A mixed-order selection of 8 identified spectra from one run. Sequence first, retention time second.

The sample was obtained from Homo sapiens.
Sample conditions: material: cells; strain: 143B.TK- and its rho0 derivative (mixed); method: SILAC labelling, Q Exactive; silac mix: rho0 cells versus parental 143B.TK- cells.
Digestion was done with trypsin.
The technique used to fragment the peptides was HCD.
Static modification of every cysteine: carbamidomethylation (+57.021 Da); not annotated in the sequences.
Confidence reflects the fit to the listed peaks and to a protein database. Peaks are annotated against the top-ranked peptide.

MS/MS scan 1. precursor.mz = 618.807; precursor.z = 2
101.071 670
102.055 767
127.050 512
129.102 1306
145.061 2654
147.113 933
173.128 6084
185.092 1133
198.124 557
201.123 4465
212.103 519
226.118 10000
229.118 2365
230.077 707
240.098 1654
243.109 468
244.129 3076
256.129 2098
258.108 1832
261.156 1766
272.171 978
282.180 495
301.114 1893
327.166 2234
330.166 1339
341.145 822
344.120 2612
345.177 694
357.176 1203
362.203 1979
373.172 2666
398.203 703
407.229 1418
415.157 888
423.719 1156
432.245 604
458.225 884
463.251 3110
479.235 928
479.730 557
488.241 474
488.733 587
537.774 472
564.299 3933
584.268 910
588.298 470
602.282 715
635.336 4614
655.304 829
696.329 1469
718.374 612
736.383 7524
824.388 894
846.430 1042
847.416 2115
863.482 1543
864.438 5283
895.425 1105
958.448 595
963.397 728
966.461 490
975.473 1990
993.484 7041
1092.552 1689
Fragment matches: 226.118 -> b2-H2O | 736.383 -> y7 | 993.484 -> y9 | 864.438 -> y8 | 635.336 -> y6 | 201.123 -> internal VE-CO | 564.299 -> y5 | 463.251 -> y4 | 244.129 -> b2 | 373.172 -> b3 | 145.061 -> b1 | 229.118 -> internal VE | 847.416 -> y8-NH3 | 975.473 -> y9-H2O | 362.203 -> y3 | 258.108 -> internal EQ | 261.156 -> y2 | 1092.552 -> y10 | 240.098 -> internal EQ-H2O | 129.102 -> y1-H2O | 357.176 -> internal VEQ | 423.719 -> y8-H2O²⁺ | 846.430 -> y8-H2O | 147.113 -> y1 | 584.268 -> b5-H2O | 458.225 -> internal VEQT | 655.304 -> b6-H2O | 102.055 -> Imm-E | 602.282 -> b5 | 345.177 -> a3 | 101.071 -> Imm-Q | 718.374 -> y7-H2O | 958.448 -> b9-H2O | 488.733 -> y9-NH3²⁺ | 488.241 -> y9-H2O²⁺ | 537.774 -> y10-H2O²⁺
Rank 1: [+43.0058]-TVEQTATTTNK (confidence 0.99)
tR = 29.4 min

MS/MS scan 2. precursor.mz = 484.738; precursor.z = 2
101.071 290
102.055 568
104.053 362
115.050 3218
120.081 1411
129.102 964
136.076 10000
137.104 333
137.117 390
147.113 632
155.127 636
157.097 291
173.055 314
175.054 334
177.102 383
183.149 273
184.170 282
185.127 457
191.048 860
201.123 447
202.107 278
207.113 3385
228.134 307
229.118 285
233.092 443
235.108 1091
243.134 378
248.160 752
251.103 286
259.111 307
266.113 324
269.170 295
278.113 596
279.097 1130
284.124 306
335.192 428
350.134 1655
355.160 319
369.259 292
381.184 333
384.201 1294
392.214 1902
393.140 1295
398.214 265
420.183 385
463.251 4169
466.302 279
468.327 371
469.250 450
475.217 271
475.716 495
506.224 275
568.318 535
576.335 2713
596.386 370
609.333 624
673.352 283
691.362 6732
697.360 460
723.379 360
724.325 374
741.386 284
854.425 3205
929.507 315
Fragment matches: 136.076 -> Imm-Y | 691.362 -> y7 | 463.251 -> y5 | 115.050 -> b1 | 854.425 -> y8 | 576.335 -> y6 | 392.214 -> y4 | 393.140 -> b3 | 279.097 -> internal YD | 129.102 -> y1-H2O | 248.160 -> y2 | 147.113 -> y1 | 278.113 -> b2 | 185.127 -> internal IA | 201.123 -> internal DI-CO | 335.192 -> y3 | 251.103 -> internal YD-CO | 229.118 -> internal DI | 673.352 -> y7-H2O | 506.224 -> b4
Rank 1: [+43.0058]-AYDIAGSTK (confidence 0.99)
tR = 58.7 min

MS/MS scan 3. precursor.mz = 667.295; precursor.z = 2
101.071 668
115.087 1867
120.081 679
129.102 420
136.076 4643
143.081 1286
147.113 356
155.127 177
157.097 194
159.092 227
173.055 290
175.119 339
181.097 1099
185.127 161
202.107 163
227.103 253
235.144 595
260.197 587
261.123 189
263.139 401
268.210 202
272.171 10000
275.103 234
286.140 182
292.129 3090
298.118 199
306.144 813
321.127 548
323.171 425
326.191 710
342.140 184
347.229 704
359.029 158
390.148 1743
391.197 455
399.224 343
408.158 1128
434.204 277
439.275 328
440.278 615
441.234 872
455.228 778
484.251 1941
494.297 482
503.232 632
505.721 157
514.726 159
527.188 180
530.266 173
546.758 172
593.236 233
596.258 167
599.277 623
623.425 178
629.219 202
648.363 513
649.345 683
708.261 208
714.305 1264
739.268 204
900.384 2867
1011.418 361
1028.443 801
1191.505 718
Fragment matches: 272.171 -> y2 | 136.076 -> Imm-Y | 292.129 -> internal YQ | 900.384 -> y7 | 484.251 -> y4 | 115.087 -> a1 | 143.081 -> b1 | 714.305 -> y6 | 306.144 -> b2 | 1028.443 -> y8 | 1191.505 -> y9 | 101.071 -> Imm-Q | 599.277 -> y5 | 1011.418 -> y8-NH3 | 175.119 -> y1 | 434.204 -> b3 | 593.236 -> internal YQWD | 159.092 -> Imm-W | 596.258 -> y9²⁺ | 514.726 -> y8²⁺ | 505.721 -> y8-H2O²⁺
Rank 1: [+43.0058]-VYQWDDPDPR (confidence 0.99)
tR = 128.9 min

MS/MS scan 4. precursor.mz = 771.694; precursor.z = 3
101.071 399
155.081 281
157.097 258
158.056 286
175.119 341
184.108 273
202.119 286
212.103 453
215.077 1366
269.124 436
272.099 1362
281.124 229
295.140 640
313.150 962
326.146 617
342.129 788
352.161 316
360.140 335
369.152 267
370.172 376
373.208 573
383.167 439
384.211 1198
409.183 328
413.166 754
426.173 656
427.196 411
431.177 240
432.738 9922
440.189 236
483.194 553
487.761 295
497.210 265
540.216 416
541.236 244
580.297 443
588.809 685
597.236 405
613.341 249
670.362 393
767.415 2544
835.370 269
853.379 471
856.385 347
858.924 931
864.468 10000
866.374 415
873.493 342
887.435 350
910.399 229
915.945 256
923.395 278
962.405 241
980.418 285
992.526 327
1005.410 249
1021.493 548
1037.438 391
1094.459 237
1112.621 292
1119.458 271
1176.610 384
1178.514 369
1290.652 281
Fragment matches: 864.468 -> y10 | 432.738 -> y10²⁺ | 767.415 -> y9 | 215.077 -> b3 | 272.099 -> b4 | 384.211 -> y9²⁺ | 313.150 -> internal PSQ | 858.924 -> y21²⁺ | 588.809 -> y13²⁺ | 426.173 -> b6 | 295.140 -> internal PSQ-H2O | 326.146 -> internal PGGGG | 483.194 -> b7 | 1021.493 -> y26²⁺ | 212.103 -> internal GGP | 580.297 -> y13-NH3²⁺ | 269.124 -> internal GGGP | 540.216 -> b8 | 427.196 -> internal PGGGSA | 597.236 -> b9 | 101.071 -> Imm-Q | 670.362 -> y8 | 1176.610 -> y13 | 370.172 -> internal GPSQ | 887.435 -> y22²⁺ | 175.119 -> y1 | 992.526 -> y11 | 158.056 -> b2 | 155.081 -> internal GP | 1290.652 -> y15 | 1119.458 -> b17-H2O | 369.152 -> b5 | 915.945 -> y23²⁺ | 1005.410 -> b15-H2O | 613.341 -> y7
Rank 1: [+43.0058]-GGGGPGGGGPGGGSAGGPSQPPGGGGPGIR (confidence 0.99)
tR = 63.0 min

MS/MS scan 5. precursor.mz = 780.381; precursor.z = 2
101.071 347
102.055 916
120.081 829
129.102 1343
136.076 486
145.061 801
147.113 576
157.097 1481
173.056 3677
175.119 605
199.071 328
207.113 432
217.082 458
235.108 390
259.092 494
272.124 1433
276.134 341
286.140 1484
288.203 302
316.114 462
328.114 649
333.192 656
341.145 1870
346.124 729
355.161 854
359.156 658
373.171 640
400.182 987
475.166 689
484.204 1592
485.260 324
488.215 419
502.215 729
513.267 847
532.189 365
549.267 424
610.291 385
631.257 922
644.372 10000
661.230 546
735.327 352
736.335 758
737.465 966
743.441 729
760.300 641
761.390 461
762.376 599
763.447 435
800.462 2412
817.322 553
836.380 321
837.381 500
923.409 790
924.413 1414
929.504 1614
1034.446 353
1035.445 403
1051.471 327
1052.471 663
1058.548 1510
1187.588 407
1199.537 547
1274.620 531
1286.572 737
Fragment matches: 644.372 -> y6 | 800.462 -> y8 | 929.504 -> y9 | 484.204 -> b4-H2O | 1058.548 -> y10 | 286.140 -> b2 | 157.097 -> b1 | 129.102 -> a1 | 631.257 -> b5 | 102.055 -> Imm-E | 355.161 -> b3-H2O | 346.124 -> internal ESE | 502.215 -> b4 | 743.441 -> y7 | 475.166 -> internal ESEE | 328.114 -> internal ESE-H2O | 760.300 -> b6 | 373.171 -> b3 | 175.119 -> y1 | 817.322 -> b7 | 1274.620 -> y12 | 259.092 -> internal EE | 316.114 -> internal EEG | 217.082 -> internal ES | 1187.588 -> y11 | 199.071 -> internal ES-H2O | 288.203 -> y2
Rank 1: [+43.0058]-LESEEEGVPSTAIR (confidence 0.99)
tR = 121.7 min

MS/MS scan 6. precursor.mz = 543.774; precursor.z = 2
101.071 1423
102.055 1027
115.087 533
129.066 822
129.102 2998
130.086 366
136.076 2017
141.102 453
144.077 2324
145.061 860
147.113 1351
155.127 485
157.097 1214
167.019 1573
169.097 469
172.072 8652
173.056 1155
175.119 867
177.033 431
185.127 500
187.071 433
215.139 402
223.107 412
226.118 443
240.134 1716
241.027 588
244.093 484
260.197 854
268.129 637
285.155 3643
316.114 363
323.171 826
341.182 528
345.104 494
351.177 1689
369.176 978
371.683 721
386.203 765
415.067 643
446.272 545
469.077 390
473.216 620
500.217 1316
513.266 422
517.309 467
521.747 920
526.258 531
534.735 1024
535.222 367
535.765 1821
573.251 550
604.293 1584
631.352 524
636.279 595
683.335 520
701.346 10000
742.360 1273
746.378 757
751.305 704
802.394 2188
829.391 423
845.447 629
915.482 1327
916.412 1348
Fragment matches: 701.346 -> y7 | 172.072 -> b1 | 285.155 -> b2 | 129.102 -> y1-H2O | 144.077 -> a1 | 802.394 -> y8 | 351.177 -> y7²⁺ | 604.293 -> y6 | 101.071 -> Imm-Q | 147.113 -> y1 | 915.482 -> y9 | 102.055 -> Imm-E | 369.176 -> b3-NH3 | 145.061 -> internal GS | 386.203 -> b3 | 268.129 -> b2-NH3 | 683.335 -> y7-H2O | 187.071 -> internal EG | 215.139 -> internal LT | 130.086 -> y1-NH3
Rank 1: [+43.0058]-QLTPPEGSSK (confidence 0.99)
tR = 40.4 min

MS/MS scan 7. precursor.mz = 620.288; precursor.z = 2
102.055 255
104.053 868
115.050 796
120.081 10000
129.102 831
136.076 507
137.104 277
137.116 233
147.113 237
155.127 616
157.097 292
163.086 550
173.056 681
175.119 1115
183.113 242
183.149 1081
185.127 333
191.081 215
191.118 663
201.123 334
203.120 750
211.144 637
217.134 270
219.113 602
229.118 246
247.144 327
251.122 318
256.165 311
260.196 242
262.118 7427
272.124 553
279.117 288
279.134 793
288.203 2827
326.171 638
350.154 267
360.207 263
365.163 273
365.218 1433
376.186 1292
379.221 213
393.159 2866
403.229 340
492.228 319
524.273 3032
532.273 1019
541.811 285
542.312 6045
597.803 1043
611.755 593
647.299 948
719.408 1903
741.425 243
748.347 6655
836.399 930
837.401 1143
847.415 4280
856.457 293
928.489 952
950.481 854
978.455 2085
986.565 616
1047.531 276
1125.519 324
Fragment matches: 120.081 -> Imm-F | 262.118 -> b2 | 748.347 -> y6 | 847.415 -> y7 | 393.159 -> b3 | 288.203 -> y2 | 978.455 -> y8 | 175.119 -> y1 | 532.273 -> y4 | 647.299 -> y5 | 104.053 -> Imm-M | 115.050 -> b1 | 403.229 -> y3 | 201.123 -> internal VT | 1125.519 -> y9 | 492.228 -> b4 | 251.122 -> internal FM-CO | 279.117 -> internal FM | 365.163 -> a3 | 102.055 -> Imm-E | 229.118 -> internal DI | 183.113 -> internal VT-H2O
Rank 1: [+43.0058]-AFMVTDEDIR (confidence 0.99)
tR = 152.1 min

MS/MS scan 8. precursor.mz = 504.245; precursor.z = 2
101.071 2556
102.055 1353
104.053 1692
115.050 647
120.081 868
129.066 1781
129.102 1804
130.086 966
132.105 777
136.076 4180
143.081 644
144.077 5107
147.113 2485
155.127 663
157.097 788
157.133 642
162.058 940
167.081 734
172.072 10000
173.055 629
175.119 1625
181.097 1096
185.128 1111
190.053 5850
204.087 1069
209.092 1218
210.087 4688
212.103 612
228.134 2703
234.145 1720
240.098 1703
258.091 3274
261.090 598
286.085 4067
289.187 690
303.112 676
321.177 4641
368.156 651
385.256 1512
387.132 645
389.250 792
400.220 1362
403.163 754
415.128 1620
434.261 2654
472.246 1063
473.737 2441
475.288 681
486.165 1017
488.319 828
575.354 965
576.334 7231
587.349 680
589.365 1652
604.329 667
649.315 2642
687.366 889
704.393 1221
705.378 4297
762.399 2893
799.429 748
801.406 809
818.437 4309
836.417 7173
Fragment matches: 172.072 -> b1 | 576.334 -> y6 | 836.417 -> y8 | 144.077 -> a1 | 321.177 -> y3 | 705.378 -> y7 | 286.085 -> b2-NH3 | 434.261 -> y4 | 101.071 -> Imm-Q | 147.113 -> y1 | 129.102 -> y1-H2O | 234.145 -> y2 | 104.053 -> Imm-M | 415.128 -> b3-NH3 | 102.055 -> Imm-E | 185.128 -> internal AL | 486.165 -> b4-NH3 | 130.086 -> y1-NH3 | 687.366 -> y7-H2O | 403.163 -> internal MEAA | 303.112 -> b2 | 143.081 -> internal AA | 157.133 -> internal AL-CO | 261.090 -> internal ME
Rank 1: [+43.0058]-QMEAALSSK (confidence 0.99)
tR = 63.9 min